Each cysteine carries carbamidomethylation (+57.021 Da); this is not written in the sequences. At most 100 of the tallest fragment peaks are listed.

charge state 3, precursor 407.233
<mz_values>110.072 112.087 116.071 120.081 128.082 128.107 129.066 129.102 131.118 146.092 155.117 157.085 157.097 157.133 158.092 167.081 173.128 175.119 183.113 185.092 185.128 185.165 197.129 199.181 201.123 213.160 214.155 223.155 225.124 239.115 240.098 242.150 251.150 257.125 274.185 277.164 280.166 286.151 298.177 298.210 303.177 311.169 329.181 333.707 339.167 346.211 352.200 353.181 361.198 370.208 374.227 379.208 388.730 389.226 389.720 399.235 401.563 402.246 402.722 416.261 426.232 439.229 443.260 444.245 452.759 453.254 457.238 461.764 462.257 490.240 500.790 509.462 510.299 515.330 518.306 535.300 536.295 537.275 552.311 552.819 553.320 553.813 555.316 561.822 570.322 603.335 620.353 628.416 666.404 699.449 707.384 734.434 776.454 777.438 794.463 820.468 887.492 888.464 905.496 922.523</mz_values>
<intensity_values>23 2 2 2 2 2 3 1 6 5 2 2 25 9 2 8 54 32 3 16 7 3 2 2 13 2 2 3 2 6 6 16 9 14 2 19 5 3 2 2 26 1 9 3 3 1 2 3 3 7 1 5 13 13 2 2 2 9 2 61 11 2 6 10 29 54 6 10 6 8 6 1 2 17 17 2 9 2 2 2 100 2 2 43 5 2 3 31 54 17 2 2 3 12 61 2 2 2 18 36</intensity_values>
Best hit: PSLQQLHLQR
ID confidence: confident, 99%
Modifications: none | Molecular formula: C53H90N18O15 | Monoisotopic mass: 1218.6833 Da | Explained intensity: 75% | Bonds covered: 9 of 9 | Organism: Homo sapiens | Observed mass: 1218.677 Da | Order not shown by the fragments: none
Fragment ions: 553.320 -> y4; 794.463 -> y6; 416.261 -> y3; 666.404 -> y5; 173.128 -> int. SL-CO; 453.254 -> y7-NH3++; 561.822 -> y9++; 922.523 -> y7; 175.119 -> y1; 303.177 -> y2; 157.097 -> a2; 110.072 -> imm H; 277.164 -> y4++; 905.496 -> y7-NH3; 518.306 -> y8++; 185.092 -> b2; 242.150 -> int. LQ; 257.125 -> int. QQ; 201.123 -> int. SL; 389.226 -> y6-NH3++; 777.438 -> y6-NH3; 426.232 -> b4; 461.764 -> y7++; 251.150 -> int. LH; 536.295 -> y4-NH3; 329.181 -> int. SLQ; 167.081 -> b2-H2O; 370.208 -> int. LQQ; 457.238 -> int. SLQQ; 379.208 -> int. QLH; 280.166 -> b3-H2O; 223.155 -> int. LH-CO; 183.113 -> int. SL-H2O; 286.151 -> y2-NH3; 333.707 -> y5++; 298.177 -> b3; 552.819 -> y9-H2O++; 158.092 -> y1-NH3; 214.155 -> int. LQ-CO; 401.563 -> p-NH3+++; 399.235 -> y3-NH3; 112.087 -> imm R-NH3; 402.722 -> b7++; 311.169 -> int. SLQ-H2O

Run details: The sample analysed here came from Homo sapiens. Peptide fragmentation: HCD.